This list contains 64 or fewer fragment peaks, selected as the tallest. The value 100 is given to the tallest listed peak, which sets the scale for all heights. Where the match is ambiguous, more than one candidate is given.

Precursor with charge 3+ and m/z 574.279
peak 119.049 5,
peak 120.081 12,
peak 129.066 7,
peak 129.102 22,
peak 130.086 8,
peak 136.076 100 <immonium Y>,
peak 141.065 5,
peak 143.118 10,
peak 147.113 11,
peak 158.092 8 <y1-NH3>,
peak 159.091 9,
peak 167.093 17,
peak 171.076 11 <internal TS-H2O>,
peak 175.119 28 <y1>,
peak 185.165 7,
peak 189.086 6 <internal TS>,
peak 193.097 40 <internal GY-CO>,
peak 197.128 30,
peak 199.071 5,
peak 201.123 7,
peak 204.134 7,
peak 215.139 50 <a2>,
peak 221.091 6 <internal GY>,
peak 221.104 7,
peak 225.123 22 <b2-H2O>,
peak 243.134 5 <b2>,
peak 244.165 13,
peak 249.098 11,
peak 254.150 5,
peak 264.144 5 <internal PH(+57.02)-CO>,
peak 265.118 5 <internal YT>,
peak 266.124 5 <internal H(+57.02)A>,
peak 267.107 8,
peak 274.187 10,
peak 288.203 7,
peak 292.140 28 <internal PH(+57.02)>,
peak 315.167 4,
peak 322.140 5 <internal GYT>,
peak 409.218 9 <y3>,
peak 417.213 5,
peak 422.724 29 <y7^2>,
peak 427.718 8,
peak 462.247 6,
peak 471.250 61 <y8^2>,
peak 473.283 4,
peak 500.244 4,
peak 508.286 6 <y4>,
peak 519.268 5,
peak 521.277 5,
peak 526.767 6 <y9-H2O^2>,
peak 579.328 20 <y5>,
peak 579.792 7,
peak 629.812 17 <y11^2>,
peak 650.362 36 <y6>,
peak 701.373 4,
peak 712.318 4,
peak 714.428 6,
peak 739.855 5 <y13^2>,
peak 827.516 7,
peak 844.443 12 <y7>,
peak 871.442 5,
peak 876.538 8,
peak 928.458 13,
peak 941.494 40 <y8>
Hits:
* ELGYTSEPH(+57.02)AAVAYR 0.90
PTMs: carbamidomethylation on H9; Formula: C76H113N21O25; Matched intensity: 64%; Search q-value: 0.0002; Protein match: Threonine synthase (thrC, P00934); Residues: 345-359; Measured neutral mass: 1719.815 Da; Stretches of unproven order: E1-L2, G3-Y4, T5-E7, A13-Y14

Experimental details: Organism of origin: Escherichia coli. Protease used: trypsin. Fragmentation by HCD; spectra measured on Q Exactive.